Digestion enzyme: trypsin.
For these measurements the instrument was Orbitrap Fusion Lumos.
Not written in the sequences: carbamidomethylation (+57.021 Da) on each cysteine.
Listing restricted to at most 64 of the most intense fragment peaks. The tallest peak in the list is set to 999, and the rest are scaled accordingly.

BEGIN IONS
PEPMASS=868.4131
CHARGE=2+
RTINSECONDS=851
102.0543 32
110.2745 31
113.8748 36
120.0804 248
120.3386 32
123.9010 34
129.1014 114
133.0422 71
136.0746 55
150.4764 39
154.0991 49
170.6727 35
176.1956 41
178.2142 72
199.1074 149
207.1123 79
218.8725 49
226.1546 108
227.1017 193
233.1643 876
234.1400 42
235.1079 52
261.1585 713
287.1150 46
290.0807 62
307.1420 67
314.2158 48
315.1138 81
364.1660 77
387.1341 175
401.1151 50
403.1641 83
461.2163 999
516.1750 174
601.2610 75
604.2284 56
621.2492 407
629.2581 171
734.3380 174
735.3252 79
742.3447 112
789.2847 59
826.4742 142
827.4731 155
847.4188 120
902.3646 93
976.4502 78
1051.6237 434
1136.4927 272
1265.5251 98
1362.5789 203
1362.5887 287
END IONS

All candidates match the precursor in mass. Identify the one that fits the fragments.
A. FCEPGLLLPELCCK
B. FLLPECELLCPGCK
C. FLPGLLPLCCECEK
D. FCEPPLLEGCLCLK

Final answer: B, FLLPECELLCPGCK. The matched b and y ions number 1 for A, 11 for B, 1 for C and 0 for D.

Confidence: high, 99%
Fragment annotation: y4 461.22, a2 233.16, b2 261.16, y5 621.25, y11 1362.59, y9 1136.49, immonium F 120.08, internal-PE 227.10, internal-PEC 387.13, internal-PECE 516.18, y6 734.34, internal-PECEL 629.26, internal-PE-CO 199.11, y7 847.42, y1-H2O 129.10, b6-H2O 742.34, y10 1265.53, internal-CEL 403.16, internal-CPG 315.11, y8 976.45, y3 364.17, immonium C(cam) 133.04, y2 307.14, internal-EC 290.08, y5-NH3 604.23, immonium E 102.05